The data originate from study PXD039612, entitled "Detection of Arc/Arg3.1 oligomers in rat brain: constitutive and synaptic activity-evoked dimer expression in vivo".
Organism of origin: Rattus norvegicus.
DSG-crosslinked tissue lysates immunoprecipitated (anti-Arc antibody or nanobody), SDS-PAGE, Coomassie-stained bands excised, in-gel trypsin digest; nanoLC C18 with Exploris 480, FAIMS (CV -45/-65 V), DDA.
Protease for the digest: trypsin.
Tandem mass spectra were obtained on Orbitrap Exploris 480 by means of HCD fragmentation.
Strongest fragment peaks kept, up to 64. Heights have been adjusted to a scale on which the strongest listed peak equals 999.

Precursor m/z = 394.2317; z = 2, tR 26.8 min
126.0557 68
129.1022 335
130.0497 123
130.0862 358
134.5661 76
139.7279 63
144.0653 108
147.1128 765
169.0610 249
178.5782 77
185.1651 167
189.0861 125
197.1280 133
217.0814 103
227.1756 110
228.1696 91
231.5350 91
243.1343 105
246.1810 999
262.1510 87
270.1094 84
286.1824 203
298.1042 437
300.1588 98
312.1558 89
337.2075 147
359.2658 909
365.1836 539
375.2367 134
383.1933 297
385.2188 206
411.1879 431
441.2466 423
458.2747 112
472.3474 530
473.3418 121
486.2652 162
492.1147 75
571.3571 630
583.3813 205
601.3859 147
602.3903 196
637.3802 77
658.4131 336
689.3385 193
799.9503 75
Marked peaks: 147.1128 is y_1 | 246.1810 is y_2 | 359.2658 is y_3 | 472.3474 is y_4 | 601.3859 is y_5 | 658.4131 is y_6 | 129.1022 is y_1-H2O | 130.0862 is y_1-NH3 | 228.1696 is y_2-H2O | 583.3813 is y_5-H2O | 169.0610 is b_2-H2O | 298.1042 is b_3-H2O | 411.1879 is b_4-H2O | 227.1756 is internal-LL | 243.1343 is internal-EL
Candidate: EGELLVK [high, 99%]
PTMs: none
Molecular formula: C35H62N8O12
Calculated monoisotopic mass: 786.4487 Da
Precursor mass error: +0.2 ppm
Cleavages seen: 6 of 6
Taxon: Rattus norvegicus